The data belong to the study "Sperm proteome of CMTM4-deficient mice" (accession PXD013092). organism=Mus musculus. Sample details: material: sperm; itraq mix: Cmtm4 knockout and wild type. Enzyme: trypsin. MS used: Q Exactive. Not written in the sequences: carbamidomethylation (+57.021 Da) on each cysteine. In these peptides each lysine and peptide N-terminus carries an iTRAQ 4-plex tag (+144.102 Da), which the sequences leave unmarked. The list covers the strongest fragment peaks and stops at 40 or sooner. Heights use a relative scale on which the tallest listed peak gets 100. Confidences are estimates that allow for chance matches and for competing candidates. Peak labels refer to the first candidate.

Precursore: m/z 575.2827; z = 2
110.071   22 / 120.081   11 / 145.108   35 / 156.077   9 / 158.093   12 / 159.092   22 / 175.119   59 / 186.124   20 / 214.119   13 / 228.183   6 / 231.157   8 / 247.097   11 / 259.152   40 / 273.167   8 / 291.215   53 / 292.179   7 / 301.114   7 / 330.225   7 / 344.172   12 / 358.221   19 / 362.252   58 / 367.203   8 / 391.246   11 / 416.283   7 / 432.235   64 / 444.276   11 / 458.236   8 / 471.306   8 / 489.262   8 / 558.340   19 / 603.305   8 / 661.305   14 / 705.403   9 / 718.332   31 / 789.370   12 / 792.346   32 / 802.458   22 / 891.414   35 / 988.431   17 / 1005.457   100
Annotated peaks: 175.119: y1 +R | 432.235: y3 +AW | 661.305: y5 +ND | 792.346: y6 +M | 891.414: y7 +V | 259.152: b1 +N | 358.221: b2 +V | 489.262: b3 +M | 603.305: b4 +N | 718.332: b5 +D | 789.370: b6 +A | 158.093: y1-NH3 | 344.172: y2-NH3 | 231.157: a1 | 330.225: a2 | 301.114: int NDA | 159.092: immonium W | 145.108: cleaved tag
Candidate: NVMNDAWR - confident
PTMs: only the fixed ones
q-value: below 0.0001
Protein match: Insulin-degrading enzyme (Ide, Q9JHR7)
Protein positions: 193-200
Measured neutral mass: 1148.551 Da
Residues the ladder does not order: none